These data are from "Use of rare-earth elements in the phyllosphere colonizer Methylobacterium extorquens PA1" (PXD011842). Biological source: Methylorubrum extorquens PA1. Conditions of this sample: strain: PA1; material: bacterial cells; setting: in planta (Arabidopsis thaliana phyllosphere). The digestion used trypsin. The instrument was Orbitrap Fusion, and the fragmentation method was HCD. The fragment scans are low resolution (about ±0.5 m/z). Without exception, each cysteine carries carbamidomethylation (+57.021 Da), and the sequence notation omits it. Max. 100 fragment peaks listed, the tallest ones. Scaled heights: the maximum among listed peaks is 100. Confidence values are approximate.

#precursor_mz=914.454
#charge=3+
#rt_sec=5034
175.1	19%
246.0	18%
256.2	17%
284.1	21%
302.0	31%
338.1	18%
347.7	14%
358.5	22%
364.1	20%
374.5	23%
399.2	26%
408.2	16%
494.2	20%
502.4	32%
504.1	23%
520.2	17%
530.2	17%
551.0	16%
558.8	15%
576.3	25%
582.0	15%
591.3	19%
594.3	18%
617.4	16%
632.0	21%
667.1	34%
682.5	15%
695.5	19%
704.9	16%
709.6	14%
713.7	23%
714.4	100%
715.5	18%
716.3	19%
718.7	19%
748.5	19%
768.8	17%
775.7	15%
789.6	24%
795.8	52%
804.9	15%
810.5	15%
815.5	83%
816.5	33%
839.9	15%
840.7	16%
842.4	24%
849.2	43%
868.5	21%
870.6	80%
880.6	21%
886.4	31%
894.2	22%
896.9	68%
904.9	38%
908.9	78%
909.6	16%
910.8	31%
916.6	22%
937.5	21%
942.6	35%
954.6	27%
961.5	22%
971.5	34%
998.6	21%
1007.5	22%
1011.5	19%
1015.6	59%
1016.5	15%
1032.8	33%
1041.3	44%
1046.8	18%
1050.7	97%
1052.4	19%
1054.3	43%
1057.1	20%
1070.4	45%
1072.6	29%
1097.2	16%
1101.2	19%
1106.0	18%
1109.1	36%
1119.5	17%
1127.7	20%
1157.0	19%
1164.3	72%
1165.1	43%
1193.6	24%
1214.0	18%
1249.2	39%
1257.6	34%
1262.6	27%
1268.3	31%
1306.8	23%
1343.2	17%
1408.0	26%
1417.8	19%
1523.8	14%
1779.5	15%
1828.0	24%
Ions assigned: y1 (175.1); y4 (502.4); y5 (617.4); y6 (714.4); y7 (815.5); y9 (1015.6); y10(2+) (582.0); y12 (1306.8); y13(2+) (704.9); y16(2+) (886.4); y16(3+) (591.3); y17(2+) (942.6); y21(2+) (1164.3); y22(2+) (1214.0); y23(2+) (1257.6); b5 (530.2); b9 (971.5); b10 (1072.6); b13(2+) (718.7); b17 (1828.0); y9-NH3 (998.6); b13-H2O(2+) (709.6); b20-H2O(2+) (1054.3); parent-H2O(3+) (908.9); y6 iso1 (715.5); y7 iso1 (816.5); y9 iso1 (1016.5)
Peptide: MPSVDINTITFDTGSFTVTPDQAKR
Match probability: 0.99
Other contenders: nothing close
Modifications: none | Chemical formula: C119H189N31O41S | Theoretical neutral mass: 2740.3378 Da | Intensity explained: 33% | Bond coverage: 17 of 24 | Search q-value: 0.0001